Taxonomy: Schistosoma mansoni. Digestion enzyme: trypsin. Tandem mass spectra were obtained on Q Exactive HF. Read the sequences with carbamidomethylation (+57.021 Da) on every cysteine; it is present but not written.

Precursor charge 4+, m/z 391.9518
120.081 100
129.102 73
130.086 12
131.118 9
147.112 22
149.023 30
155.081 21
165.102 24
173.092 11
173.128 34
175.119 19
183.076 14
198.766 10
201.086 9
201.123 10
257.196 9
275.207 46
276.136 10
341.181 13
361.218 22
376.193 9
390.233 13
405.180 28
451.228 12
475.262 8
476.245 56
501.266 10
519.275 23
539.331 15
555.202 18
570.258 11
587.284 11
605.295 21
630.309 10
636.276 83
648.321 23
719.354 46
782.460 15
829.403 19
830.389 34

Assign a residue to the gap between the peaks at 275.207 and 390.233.
The gap equals 115.026 and corresponds to aspartate (D), which has a residue mass of 115.027.

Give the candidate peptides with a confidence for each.
* M(ox)KEISLQAEEDKK, probability 0.99

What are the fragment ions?
y1 = 147.112; y2 = 275.207; y3 = 390.233; y4 = 519.275; y5 = 648.321; y6 = 719.354; b2 = 276.136; b3 = 405.180; b5 = 605.295; y1-H2O = 129.102; y1-NH3 = 130.086; y2-H2O = 257.196; y4-H2O = 501.266; y5-H2O = 630.309; y7-NH3 = 830.389; b3-CH4SO = 341.181; b5-H2O = 587.284; b7-NH3 = 829.403

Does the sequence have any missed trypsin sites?
Uncut after K2 and K12; total 2.

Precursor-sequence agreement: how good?
Error -2.1 ppm vs. calculated m/z 391.9526.

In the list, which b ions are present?
b2, b3 and b5.

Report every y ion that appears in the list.
y1, y2, y3, y4, y5 and y6.